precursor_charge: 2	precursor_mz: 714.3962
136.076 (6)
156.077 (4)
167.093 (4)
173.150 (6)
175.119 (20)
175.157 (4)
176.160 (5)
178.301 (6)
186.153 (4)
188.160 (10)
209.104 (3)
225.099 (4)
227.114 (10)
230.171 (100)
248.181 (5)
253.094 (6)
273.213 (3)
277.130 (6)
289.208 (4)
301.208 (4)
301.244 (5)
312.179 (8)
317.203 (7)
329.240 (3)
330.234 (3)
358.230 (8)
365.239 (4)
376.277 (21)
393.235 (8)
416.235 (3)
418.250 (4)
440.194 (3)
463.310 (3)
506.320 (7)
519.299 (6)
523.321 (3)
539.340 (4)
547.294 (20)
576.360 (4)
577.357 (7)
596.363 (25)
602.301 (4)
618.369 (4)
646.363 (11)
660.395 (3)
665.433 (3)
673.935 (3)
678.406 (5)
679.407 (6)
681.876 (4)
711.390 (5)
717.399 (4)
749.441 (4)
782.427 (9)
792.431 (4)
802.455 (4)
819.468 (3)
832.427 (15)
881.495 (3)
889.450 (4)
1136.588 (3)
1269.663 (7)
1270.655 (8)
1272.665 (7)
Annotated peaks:
376.28	y1
539.34	y2
596.36	y3
711.39	y4
782.43	y5
881.50	y6
317.20	b1
418.25	b2
547.29	b3
646.36	b4
717.40	b5
832.43	b6
889.45	b7
289.21	a1
519.30	a3
618.37	a4
136.08	imm. Y
230.17	intact tag
Peptide: (+229.16)-STEVAN(+0.98)GYK(+229.16) (firm, 99%)
Mass error: +4.8 ppm
Bonds covered: 8 of 8
Species: Mus musculus
Order not fixed by the main ion series: none

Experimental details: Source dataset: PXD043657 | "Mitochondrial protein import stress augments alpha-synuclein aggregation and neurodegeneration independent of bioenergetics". Species of origin: Mus musculus. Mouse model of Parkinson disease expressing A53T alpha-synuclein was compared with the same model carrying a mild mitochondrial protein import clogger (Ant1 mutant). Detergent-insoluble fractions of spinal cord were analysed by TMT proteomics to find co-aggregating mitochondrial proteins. Conditions of this sample: material: spinal cord, Triton X-100 insoluble fraction; extract: 0.5% Triton X-100 insoluble fraction. Peptides were produced with trypsin as the protease. Instrument = Orbitrap Fusion Lumos.